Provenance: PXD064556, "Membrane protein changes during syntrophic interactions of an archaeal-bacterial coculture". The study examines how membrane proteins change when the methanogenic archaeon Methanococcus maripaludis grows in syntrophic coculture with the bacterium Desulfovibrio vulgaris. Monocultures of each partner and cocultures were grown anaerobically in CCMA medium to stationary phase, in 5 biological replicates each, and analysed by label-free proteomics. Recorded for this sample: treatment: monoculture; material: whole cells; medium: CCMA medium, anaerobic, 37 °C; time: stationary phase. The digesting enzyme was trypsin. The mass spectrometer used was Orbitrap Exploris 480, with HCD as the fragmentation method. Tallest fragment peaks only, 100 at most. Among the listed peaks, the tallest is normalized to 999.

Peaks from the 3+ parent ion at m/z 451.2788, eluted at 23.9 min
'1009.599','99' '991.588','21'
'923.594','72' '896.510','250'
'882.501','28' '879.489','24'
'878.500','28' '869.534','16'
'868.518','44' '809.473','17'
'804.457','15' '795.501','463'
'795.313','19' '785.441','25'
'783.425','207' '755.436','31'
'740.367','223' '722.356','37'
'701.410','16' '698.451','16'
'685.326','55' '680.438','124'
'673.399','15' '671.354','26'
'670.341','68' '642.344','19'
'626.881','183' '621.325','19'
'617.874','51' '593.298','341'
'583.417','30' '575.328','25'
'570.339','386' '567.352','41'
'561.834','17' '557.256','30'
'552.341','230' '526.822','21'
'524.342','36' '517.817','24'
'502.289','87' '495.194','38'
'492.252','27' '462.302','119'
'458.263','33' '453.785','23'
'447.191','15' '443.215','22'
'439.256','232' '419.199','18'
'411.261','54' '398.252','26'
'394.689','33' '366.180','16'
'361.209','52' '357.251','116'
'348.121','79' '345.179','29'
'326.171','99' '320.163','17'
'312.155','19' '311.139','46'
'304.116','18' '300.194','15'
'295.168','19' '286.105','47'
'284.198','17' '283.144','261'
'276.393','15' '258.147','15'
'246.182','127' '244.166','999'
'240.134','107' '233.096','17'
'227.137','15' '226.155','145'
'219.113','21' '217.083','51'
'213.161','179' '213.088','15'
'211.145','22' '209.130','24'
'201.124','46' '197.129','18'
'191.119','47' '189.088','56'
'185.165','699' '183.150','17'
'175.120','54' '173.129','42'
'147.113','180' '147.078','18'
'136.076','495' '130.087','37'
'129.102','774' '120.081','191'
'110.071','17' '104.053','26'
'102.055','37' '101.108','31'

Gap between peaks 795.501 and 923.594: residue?
That is a gap of 128.093, so it matches lysine (K) (residue mass 128.095).

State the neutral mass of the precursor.
1350.815 Da, the result of (m/z minus 1.00728) times 3.

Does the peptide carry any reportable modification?
No, there is none to report.

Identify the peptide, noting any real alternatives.
VLSEKPDLIIPK (prob. 99%)

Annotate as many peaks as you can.
147.113 = y1, 244.166 = y2, 357.251 = y3, 583.417 = y5, 698.451 = y6, 795.501 = y7, 398.252 = y7 2+, 923.594 = y8, 462.302 = y8 2+, 526.822 = y9 2+, 570.339 = y10 2+, 626.881 = y11 2+, 213.161 = b2, 300.194 = b3, 882.501 = b8, 129.102 = y1-H2O, 130.087 = y1-NH3, 226.155 = y2-H2O, 227.137 = y2-NH3, 680.438 = y6-H2O, 453.785 = y8-NH3 2+, 517.817 = y9-H2O 2+, 617.874 = y11-H2O 2+, 185.165 = a2, 173.129 = internal LS-CO, 183.150 = internal IP-CO, 189.088 = internal SE-CO, 201.124 = internal LS, 211.145 = internal IP, 213.088 = internal PD, 217.083 = internal SE, 240.134 = internal EK-H2O, 258.147 = internal EK, 326.171 = internal PDL, 345.179 = internal SEK, 439.256 = internal PDLI, 458.263 = internal LSEK, 552.341 = internal PDLII, 101.108 = immonium K, 102.055 = immonium E
Probably co-isolated: YFTMDVK, charge 2, m/z 452.22; its peaks: 246.182 = y2, 311.139 = b2, 361.209 = y3, 492.252 = y4, 593.298 = y5, 740.367 = y6